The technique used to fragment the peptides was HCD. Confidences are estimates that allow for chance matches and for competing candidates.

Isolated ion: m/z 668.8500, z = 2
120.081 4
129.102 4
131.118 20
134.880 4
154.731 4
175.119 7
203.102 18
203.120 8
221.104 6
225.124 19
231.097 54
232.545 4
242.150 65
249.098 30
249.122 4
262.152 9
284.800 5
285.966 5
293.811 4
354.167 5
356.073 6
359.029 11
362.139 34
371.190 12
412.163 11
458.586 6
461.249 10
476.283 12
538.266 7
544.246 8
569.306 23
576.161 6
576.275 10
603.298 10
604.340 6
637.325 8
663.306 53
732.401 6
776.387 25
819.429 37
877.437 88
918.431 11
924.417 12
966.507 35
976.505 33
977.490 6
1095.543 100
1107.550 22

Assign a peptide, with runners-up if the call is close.
LQEFSQQTISR
ID confidence: 99%
Next best: nothing close

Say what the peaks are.
immonium F	120.081
y1	175.119
b2-NH3	225.124
b2	242.150
y2	262.152
b3-NH3	354.167
b3	371.190
y4	476.283
y10-H2O++	603.298
y5	604.340
y6	732.401
y7	819.429
y8	966.507
y9	1095.543